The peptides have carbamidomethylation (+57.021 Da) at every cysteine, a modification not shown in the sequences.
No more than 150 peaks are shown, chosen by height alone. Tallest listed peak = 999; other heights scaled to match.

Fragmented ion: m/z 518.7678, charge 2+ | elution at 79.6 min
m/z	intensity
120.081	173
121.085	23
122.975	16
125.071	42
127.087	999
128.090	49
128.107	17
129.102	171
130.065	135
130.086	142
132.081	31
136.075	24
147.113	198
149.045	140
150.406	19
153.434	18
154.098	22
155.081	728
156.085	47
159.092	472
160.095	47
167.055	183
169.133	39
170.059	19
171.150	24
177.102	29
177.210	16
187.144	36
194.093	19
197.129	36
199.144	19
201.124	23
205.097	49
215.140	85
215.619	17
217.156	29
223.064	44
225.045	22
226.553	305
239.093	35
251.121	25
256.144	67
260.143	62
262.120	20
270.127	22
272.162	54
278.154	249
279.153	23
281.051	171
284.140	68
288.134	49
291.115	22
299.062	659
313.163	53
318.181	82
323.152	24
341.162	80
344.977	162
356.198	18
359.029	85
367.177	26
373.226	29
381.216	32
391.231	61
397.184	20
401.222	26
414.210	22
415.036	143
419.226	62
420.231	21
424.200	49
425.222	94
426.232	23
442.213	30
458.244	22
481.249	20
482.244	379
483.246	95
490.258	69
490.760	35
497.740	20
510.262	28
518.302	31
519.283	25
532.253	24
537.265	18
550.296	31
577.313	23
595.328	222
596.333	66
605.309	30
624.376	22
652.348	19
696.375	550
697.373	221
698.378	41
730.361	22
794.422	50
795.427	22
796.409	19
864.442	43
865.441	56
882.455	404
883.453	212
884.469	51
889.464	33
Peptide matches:
#1 GPWTIGFMK [99%]
Chemical formula: C50H73N11O11S
Theoretical neutral mass: 1035.5212 Da
Precursor mass error: -0.1 ppm
Bond coverage: 8 of 8
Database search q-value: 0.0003
From protein: ABC transporter substrate-binding protein (CBS1_05495, A0ABX5QRX1)
Position in protein: 259-267
Neutral mass: 1035.521 Da
Order not fixed by the main ion series: none
Peak assignments: 127.087 (a2), 155.081 (b2), 696.375 (y6), 159.092 (immonium W), 882.455 (y7), 482.244 (y4), 278.154 (y2), 595.328 (y5), 697.373 (y6 isotope), 883.453 (y7 isotope), 147.113 (y1), 120.081 (immonium F), 129.102 (y1-18), 130.086 (y1-17), 483.246 (y4 isotope), 425.222 (y3), 215.140 (int. TI), 318.181 (int. IGF), 341.162 (b3), 490.258 (y8(2+)), 284.140 (int. PW), 256.144 (int. PW-28), 596.333 (y5 isotope), 260.143 (y2-18), 419.226 (int. TIGF), 272.162 (int. TIG), 313.163 (a3), 424.200 (b4-18), 128.090 (a2 isotope), 205.097 (int. GF), 288.134 (int. WT), 156.085 (b2 isotope), 160.095 (immonium W isotope), 864.442 (y7-18), 698.378 (y6 2nd isotope), 197.129 (int. TI-18), 187.144 (int. TI-28), 490.760 (y8(2+) isotope), 442.213 (b4), 177.102 (int. GF-28), 401.222 (int. WTI), 323.152 (b3-18), 121.085 (immonium F isotope), 458.244 (int. WTIG), 270.127 (int. WT-18), 420.231 (int. TIGF isotope), 481.249 (y8-18(2+))

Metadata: Source species: Fervidobacterium changbaicum. Sample details: strain: CBS-1; genome: CP026721. The protease used was trypsin. Data acquired on Orbitrap Exploris 480.